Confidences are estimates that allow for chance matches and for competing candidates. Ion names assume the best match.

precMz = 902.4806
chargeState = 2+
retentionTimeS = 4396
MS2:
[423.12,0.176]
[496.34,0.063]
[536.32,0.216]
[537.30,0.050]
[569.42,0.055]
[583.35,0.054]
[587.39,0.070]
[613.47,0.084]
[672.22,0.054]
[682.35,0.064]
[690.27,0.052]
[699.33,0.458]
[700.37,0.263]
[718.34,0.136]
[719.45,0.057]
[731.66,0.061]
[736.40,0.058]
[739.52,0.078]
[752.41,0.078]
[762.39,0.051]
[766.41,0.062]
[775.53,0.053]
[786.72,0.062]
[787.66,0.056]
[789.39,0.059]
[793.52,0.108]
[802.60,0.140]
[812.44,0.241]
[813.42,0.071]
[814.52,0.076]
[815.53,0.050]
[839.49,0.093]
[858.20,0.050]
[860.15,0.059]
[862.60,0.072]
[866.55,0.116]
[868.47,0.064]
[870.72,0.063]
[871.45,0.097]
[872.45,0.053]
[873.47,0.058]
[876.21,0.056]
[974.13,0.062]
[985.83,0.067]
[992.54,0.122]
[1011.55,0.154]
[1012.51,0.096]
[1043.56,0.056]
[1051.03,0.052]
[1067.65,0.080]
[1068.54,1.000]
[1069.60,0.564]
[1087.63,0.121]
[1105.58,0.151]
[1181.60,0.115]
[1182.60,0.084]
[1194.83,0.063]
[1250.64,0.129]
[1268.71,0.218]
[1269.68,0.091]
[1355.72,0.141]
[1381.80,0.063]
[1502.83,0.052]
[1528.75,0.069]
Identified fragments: 423.12 y3, 536.32 y4 or b5, 682.35 y5-NH3, 699.33 y5, 700.37 y5 isotope, 718.34 b7-H2O, 719.45 b7-H2O isotope, 736.40 b7, 775.53 b8-H2O, 793.52 b8 or y14-H2O^2, 802.60 y14^2, 812.44 y6, 813.42 y6 isotope, 866.55 y7-NH3, 992.54 b10, 1011.55 y8, 1012.51 y8 isotope, 1068.54 y9, 1069.60 y9 isotope, 1087.63 b11-H2O, 1105.58 b11, 1181.60 y10, 1182.60 y10 isotope, 1250.64 b12-H2O or y11-H2O, 1268.71 y11, 1269.68 y11 isotope, 1355.72 y12, 1381.80 b13, 1502.83 y13, 1528.75 b14
Assignment: TVTFSSLGQALYLFEK - 99%
Modifications: none
Share of listed intensity explained: 71%
Species: Trypanosoma cruzi
Precursor neutral mass: 1802.947 Da

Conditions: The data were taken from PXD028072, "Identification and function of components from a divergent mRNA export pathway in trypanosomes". The sample was taken from Trypanosoma cruzi Dm28c. The study looks for protein interactors of the mRNA export factors TcSub2 and TceIF4AIII in Trypanosoma cruzi, to find new parts of the trypanosome mRNA maturation and export machinery. Each bait purification is paired with a wild-type control purification. Experimental condition: strain: Dm28c; genotype: wild type. The protease here was trypsin. The instrument in this experiment was LTQ Orbitrap XL ETD. Fragments were measured at unit resolution, so match them within 0.5 m/z.